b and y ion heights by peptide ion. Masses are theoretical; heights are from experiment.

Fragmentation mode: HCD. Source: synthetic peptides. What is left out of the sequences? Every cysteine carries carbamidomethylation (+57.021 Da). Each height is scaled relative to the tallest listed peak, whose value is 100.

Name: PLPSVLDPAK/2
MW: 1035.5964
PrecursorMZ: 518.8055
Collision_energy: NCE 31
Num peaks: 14
147.113 11 y1
211.144 32 b2
218.150 2 y2
272.160 1 y5++
315.203 48 y3
413.737 56 y8++
430.230 6 y4
470.279 4 y9++
543.314 9 y5
642.382 8 y6
722.408 2 b7
729.414 19 y7
826.467 100 y8
939.551 5 y9

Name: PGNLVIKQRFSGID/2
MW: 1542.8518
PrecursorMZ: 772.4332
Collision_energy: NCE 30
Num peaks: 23
134.045 2 y1
155.081 8 b2
269.124 72 b3
382.208 85 b4
481.277 53 b5
503.811 7 b9++
577.346 16 b10++
594.361 16 b6
620.862 17 b11++
638.375 8 y11++
649.372 20 b12++
694.352 16 y6
695.396 16 y12++
705.914 53 b13++
722.456 9 b7
723.907 27 y13++
822.410 35 y7
950.505 64 y8
1006.616 7 b9
1063.589 100 y9
1162.658 51 y10
1275.742 8 y11
1446.806 6 y13

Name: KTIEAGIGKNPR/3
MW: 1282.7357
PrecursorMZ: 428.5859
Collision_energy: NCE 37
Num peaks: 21
175.119 24 y1
230.150 5 b2
257.658 5 y4++
272.172 58 y2
286.169 19 y5++
342.711 9 y6++
386.215 47 y3
406.741 18 y8++
471.262 10 y9++
472.277 5 b4
514.310 15 y4
527.804 4 y10++
543.314 3 b5
555.319 3 b11++
571.331 100 y5
578.328 3 y11++
600.335 8 b6
684.415 10 y6
741.437 29 y7
812.474 35 y8
941.516 38 y9

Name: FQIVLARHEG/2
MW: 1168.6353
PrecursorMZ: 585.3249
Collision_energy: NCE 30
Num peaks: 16
205.082 4 y2
276.134 61 b2
341.685 4 y6++
342.141 10 y3
389.218 25 b3
391.219 11 y7++
447.761 20 y8++
483.288 4 b8++
488.287 13 b4
498.242 10 y4
547.809 15 b9++
569.279 39 y5
682.363 83 y6
781.432 100 y7
828.509 7 b7
894.516 26 y8

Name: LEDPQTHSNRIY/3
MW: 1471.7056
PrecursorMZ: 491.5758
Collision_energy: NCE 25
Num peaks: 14
182.081 5 y1
243.134 23 b2
358.161 7 b3
411.193 1 b7++
445.728 1 y7++
509.757 2 y8++
558.283 73 y9++
565.309 1 y4
589.781 2 b10++
615.797 100 y10++
652.341 6 y5
680.318 56 y11++
789.400 4 y6
890.448 4 y7

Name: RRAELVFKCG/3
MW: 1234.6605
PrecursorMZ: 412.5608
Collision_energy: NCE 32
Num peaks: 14
157.108 4 b2++
192.627 1 b3++
236.070 61 y2
257.148 36 b4++
313.690 29 b5++
363.224 63 b6++
364.165 5 y3
436.759 55 b7++
500.806 100 b8++
511.233 4 y4
513.289 3 b4
626.373 10 b5
725.442 19 b6
872.510 6 b7